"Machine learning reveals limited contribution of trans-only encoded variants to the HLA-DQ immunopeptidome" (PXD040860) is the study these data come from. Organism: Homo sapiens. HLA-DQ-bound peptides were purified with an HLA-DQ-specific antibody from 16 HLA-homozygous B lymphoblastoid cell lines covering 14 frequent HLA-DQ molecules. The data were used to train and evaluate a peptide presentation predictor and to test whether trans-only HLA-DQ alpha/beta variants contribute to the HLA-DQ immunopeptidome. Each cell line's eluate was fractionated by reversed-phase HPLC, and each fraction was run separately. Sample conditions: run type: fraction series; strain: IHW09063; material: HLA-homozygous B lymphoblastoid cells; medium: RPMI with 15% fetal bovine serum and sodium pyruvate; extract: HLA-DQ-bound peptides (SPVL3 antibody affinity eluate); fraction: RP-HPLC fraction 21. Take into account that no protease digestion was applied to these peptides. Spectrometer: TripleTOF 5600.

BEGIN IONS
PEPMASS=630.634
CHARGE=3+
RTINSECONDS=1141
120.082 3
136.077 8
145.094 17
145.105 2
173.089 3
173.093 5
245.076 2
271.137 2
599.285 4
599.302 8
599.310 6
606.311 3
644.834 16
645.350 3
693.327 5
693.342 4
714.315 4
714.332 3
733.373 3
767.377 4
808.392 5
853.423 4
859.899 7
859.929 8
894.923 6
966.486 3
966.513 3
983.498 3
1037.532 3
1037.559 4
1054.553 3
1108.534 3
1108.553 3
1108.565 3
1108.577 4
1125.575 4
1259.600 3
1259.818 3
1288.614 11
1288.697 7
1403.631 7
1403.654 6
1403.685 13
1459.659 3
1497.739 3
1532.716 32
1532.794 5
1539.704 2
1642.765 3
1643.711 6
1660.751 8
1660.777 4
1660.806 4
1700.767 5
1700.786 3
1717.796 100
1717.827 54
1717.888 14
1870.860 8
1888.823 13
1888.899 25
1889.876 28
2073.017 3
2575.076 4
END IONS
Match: TAGQEDYAAIRDNYFR
Probability: 99%
Not ruled out: none found
Calculated mass: 1888.8704 Da | Share of listed intensity explained: 55% | Cleavages seen: 11 of 15 | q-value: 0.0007 | Measured neutral mass: 1888.880 Da | Order not shown by the fragments: I10-R11, N13-R16
Marked peaks: 120.082 (immonium F), 136.077 (immonium Y), 145.094 (a2), 173.093 (b2), 245.076 (internal ED), 599.302 (y4), 644.834 (y10(2+)), 693.327 (y11-H2O(2+)), 714.315 (y5), 853.423 (y6-NH3), 894.923 (y15(2+)), 966.486 (y7-NH3), 983.498 (y7), 1037.532 (y8-NH3), 1054.553 (y8), 1108.553 (y9-NH3), 1125.575 (y9), 1288.614 (y10), 1403.685 (y11), 1532.716 (y12), 1642.765 (y13-H2O), 1643.711 (y13-NH3), 1660.777 (y13), 1700.767 (y14-NH3), 1717.796 (y14), 1889.876 (precursor)